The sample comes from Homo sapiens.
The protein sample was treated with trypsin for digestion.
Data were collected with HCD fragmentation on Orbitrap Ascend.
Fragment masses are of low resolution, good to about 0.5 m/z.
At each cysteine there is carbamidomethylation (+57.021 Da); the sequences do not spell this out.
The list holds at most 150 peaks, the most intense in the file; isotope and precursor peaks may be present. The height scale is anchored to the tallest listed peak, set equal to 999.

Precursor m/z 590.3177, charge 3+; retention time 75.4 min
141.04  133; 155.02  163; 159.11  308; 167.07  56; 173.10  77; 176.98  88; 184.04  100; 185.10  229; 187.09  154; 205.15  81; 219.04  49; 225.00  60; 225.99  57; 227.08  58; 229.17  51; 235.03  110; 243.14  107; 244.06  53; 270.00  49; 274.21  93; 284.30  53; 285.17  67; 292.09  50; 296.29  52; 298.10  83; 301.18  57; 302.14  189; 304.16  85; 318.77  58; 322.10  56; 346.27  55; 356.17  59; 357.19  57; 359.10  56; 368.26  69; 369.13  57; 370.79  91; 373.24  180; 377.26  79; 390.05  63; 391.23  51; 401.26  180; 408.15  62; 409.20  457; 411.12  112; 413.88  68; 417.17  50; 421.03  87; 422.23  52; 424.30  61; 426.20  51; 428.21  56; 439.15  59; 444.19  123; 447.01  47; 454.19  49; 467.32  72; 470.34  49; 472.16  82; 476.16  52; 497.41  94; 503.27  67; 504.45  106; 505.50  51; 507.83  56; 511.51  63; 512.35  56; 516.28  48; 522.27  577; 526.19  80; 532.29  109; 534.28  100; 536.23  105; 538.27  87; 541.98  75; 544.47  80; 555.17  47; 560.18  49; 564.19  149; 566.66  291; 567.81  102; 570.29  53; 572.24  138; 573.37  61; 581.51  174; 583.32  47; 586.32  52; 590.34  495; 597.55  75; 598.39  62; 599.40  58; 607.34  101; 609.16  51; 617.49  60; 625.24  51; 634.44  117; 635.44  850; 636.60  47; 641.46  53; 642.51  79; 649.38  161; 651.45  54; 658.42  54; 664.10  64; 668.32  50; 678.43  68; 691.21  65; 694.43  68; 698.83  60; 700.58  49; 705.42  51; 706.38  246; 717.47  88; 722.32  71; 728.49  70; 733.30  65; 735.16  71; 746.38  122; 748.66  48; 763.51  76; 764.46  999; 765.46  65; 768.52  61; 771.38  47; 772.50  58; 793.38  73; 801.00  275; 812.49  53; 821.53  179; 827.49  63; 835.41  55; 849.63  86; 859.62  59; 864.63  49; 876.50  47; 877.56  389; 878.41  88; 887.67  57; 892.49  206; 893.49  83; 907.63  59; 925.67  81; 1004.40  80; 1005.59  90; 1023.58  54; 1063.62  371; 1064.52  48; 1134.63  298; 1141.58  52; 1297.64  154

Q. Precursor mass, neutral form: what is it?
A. M = (m/z − 1.00728) × 3 = 1767.931 Da.

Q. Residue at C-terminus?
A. Arginine, written R.

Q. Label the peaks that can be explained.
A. y1 +R(+10.01) = 185.10, y3 +SH = 409.20, y3++ = 205.15, y4 +I = 522.27, y5 +L = 635.44, y6 +E = 764.46, y7 +L = 877.56, y8 +W = 1063.62, y8++ = 532.29, y10 +YA = 1297.64, y10++ = 649.38, y12++ +FV = 772.50, y13++ +G = 801.00, y14++ +P = 849.63, b4 = 373.24, b5 +V = 472.16, b7 +YA = 706.38, b8 +W = 892.49, b9 +L = 1005.59, y2-H2O = 304.16, a2 = 141.04, a6 = 607.34, y9 or b10 = 1134.63, imm W = 159.11, y5 isotope = 636.60, y6 isotope = 765.46, y7 isotope = 878.41, b8 isotope = 893.49, y8 isotope = 1064.52

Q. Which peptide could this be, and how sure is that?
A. APGFVYAWLELISHR(+10.01)
Confidence: very high

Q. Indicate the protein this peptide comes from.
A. CCR4-NOT transcription complex subunit 1 (CNOT1, A5YKK6), residues 2031 to 2045.